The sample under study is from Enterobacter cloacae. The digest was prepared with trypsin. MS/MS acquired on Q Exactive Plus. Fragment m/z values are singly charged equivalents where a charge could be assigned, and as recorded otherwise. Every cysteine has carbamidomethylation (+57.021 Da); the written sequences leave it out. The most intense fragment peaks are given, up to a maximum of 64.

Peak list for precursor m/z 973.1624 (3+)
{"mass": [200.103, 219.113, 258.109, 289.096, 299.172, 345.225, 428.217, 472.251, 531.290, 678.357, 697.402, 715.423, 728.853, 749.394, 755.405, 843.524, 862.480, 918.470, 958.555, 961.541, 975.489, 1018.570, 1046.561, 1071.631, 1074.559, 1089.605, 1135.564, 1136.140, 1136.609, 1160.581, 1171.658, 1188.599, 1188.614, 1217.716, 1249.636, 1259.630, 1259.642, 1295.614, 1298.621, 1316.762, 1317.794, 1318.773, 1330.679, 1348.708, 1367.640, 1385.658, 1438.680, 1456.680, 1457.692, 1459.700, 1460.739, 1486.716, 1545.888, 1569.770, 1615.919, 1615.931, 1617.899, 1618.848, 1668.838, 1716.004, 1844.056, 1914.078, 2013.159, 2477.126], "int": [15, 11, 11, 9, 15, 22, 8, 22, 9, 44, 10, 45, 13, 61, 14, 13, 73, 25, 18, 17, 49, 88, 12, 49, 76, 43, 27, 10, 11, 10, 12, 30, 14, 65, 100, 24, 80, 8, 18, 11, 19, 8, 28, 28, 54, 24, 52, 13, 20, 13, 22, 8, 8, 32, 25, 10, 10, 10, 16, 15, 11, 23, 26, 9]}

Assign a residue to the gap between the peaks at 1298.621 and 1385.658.
The residue mass of serine (S) is 87.032, which matches the gap of 87.037.

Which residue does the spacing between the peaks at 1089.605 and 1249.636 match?
The step is 160.031; cysteine (C) with carbamidomethylation has residue mass 160.031 and matches it.

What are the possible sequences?
1) APALMAGHSLGEYSALVCAGVIAFADAVR (prob. 0.99)

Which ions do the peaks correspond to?
  1249.636 y12+
  1018.570 y10+
  862.480 y8+
  749.394 y7+
  1367.640 b14-H2O+
  1438.680 b15-H2O+
  678.357 y6+
  1089.605 y11+
  1569.770 b16+
  1330.679 y13-H2O+
  1348.708 y13+
  1135.564 b12+
  1385.658 b14+
  345.225 y3+
  1457.692 b15+ isotope
  1298.621 b13+
  961.541 y9+
  1668.838 b17+
  1456.680 b15+
  728.853 b15++
  219.113 int AF
  258.109 int ADA
  531.290 y5+
  289.096 int CAG

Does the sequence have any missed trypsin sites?
Missed sites: 0.

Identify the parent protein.
Malonyl CoA-acyl carrier protein transacylase (fabD, A0A7H8UHZ7), residues 84 to 112.

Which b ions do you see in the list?
b12, b13, b14, b15, b16 and b17.